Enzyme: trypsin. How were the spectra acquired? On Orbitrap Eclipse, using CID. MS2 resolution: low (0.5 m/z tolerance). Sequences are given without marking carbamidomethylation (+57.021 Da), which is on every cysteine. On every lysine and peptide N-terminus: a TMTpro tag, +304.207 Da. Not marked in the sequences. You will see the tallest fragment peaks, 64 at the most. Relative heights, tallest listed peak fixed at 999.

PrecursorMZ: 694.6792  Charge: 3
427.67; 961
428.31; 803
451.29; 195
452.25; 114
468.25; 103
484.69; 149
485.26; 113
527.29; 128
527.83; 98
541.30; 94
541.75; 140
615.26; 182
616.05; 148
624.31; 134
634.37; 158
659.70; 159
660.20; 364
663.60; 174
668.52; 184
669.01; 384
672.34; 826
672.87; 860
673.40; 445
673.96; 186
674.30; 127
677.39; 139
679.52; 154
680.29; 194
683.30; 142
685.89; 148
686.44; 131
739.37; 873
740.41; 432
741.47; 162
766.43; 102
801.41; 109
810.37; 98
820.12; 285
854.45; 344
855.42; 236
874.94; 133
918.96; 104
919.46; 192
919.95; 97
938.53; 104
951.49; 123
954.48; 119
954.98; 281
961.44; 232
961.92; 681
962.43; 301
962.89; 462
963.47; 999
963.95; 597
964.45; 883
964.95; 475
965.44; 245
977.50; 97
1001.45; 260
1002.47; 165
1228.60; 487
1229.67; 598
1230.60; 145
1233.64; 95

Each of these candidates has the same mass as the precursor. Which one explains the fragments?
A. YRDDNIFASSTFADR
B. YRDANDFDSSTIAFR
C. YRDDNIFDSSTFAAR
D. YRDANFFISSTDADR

C; YRDDNIFDSSTFAAR. Matched fragment ions of the b and y series: 12 for A, 6 for B, 14 for C and 6 for D.

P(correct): 99%
Marked peaks: 427.67 -> y8++ or b4++ | 468.25 -> b1+ | 484.69 -> b5++ | 541.30 -> b6++ | 615.26 -> y11++ or b7++ | 624.31 -> b2+ | 634.37 -> y6-H2O+ | 672.34 -> y12++ or b8++ | 739.37 -> y7+ or b3+ | 810.37 -> b11++ | 854.45 -> b4+ or y8+ | 918.96 -> b13++ | 954.48 -> b14++ | 1001.45 -> y9+ | 1002.47 -> y9+ isotope | 1228.60 -> y11+ or b7+